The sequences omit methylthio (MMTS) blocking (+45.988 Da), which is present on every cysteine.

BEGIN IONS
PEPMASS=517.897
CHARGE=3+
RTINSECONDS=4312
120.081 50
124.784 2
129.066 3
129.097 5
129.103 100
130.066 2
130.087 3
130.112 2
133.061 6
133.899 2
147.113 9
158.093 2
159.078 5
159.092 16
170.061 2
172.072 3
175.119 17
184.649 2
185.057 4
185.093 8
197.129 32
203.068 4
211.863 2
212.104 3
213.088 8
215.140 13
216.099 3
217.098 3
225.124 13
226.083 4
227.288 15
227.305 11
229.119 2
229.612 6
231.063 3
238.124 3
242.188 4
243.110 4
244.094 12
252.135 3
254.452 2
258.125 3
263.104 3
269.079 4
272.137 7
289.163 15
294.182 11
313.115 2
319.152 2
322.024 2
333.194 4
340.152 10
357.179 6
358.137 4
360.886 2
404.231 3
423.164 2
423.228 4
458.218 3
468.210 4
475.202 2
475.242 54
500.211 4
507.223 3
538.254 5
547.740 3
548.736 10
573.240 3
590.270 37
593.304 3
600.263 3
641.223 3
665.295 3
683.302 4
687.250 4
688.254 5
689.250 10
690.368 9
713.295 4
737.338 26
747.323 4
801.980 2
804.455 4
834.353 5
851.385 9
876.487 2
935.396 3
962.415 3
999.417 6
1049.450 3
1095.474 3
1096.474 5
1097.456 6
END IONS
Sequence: ELDQNTNFDWNR 99%
PTMs: none; Formula: C66H94N20O24; Theoretical neutral mass: 1550.6750 Da; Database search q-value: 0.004; Order taken from the database: E1-N5
Identified fragments: 120.081 (imm. F), 158.093 (y1-NH3), 159.092 (imm. W), 175.119 (y1), 215.140 (a2), 216.099 (int(NT)), 225.124 (b2-H2O), 229.119 (int(LD)), 229.612 (y3-NH3^2), 238.124 (y3^2), 243.110 (int(QN)), 244.094 (int(DQ)), 263.104 (int(FD)), 272.137 (y2-NH3), 289.163 (y2), 340.152 (b3-H2O), 357.179 (int(LDQ)), 358.137 (int(DQN)), 458.218 (y3-NH3), 468.210 (b4-H2O), 475.242 (y3), 573.240 (y4-NH3), 590.270 (y4), 600.263 (b5), 683.302 (b6-H2O), 737.338 (y5), 834.353 (y6-NH3), 851.385 (y6), 935.396 (y7-NH3), 962.415 (b8), 1049.450 (y8-NH3)

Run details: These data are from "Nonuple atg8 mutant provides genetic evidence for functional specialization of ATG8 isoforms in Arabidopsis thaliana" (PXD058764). Sample source (organism): Arabidopsis thaliana. Conditions of this sample: strain: Col-0; material: seedlings, 7-day-old; extract: streptavidin pull-down of biotinylated proteins, on-bead trypsin digest. The digest was prepared with trypsin. Instrument: Orbitrap Exploris 480, HCD.